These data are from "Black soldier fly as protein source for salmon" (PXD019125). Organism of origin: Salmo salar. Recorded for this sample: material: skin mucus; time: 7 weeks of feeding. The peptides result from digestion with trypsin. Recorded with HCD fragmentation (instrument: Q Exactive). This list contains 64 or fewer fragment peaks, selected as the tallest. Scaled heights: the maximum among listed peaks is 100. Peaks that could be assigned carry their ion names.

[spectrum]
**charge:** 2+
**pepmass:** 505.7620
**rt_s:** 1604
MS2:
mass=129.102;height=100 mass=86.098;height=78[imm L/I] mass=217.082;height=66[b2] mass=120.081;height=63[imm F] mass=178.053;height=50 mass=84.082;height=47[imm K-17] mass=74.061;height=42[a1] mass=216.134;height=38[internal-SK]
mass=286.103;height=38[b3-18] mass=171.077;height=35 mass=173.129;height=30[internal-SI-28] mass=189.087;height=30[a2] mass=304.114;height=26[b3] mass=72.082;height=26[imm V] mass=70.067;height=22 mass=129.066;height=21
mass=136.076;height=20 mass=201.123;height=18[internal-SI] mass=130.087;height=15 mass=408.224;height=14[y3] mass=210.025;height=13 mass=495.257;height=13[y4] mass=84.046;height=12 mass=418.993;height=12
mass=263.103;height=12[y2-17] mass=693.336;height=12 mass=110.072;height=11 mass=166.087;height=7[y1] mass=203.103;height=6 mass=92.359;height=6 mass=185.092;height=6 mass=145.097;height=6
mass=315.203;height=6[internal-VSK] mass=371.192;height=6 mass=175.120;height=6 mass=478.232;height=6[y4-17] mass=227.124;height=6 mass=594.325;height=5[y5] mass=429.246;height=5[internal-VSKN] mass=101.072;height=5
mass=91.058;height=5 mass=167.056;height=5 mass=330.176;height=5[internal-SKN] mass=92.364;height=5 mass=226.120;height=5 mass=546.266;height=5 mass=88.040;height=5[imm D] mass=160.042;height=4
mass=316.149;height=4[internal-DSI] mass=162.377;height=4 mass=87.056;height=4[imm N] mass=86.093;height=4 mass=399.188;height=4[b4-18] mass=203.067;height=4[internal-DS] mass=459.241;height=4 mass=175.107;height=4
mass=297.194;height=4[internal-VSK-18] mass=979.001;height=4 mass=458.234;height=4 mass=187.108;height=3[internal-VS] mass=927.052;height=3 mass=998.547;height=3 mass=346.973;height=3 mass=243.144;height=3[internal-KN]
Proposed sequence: TDSIVSKNF
Reliability: 99%
PTMs: none; Molecular formula: C44H71N11O16; Mass error: +1.4 ppm; Intensity explained: 58%; Bonds covered: 6 of 8; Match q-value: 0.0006; Source protein: Small ribosomal subunit protein eS21 (RS21, B5XGU1); Residues: 91-99; Organism: Salmo salar